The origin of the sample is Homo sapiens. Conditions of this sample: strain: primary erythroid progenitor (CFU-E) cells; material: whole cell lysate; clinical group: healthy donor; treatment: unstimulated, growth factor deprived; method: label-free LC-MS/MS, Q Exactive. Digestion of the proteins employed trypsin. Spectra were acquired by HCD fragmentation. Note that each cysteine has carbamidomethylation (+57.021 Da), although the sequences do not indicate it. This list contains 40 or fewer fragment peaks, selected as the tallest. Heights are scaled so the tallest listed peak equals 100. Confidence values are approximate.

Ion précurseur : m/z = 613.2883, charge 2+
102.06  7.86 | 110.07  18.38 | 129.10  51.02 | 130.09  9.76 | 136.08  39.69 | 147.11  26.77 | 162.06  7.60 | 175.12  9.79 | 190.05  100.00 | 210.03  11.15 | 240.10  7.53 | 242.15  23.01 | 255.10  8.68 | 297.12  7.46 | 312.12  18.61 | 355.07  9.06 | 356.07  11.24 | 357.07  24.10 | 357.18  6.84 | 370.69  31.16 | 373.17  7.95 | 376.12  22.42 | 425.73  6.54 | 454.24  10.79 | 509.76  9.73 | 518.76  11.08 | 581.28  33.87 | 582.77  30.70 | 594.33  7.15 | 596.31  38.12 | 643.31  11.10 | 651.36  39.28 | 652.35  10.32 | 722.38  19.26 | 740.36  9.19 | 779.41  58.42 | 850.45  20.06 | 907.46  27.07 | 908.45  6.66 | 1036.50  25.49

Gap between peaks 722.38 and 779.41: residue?
The gap is 57.03, which matches glycine (G), residue mass 57.02.

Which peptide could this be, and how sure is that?
(+42.01)-M(+15.99)EGAGAGSGFRK, very high

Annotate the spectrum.
- imm. E, 102.06
- y1-H2O, 129.10
- y1-NH3, 130.09
- y1, 147.11
- a1, 162.06
- b1, 190.05
- b2-CH4SO, 255.10
- b3-CH4SO, 312.12
- b3, 376.12
- y9^2, 425.73
- y10^2, 454.24
- y11-H2O^2, 509.76
- y11^2, 518.76
- precursor-CH4SO^2, 581.28
- y5, 594.33
- y6, 651.36
- y7, 722.38
- y8, 779.41
- y9, 850.45
- y10, 907.46
- y11, 1036.50

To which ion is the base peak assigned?
The signal at m/z 190.05 is annotated b1: the first residue (M), charge 1+.

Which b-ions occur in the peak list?
b1 and b3.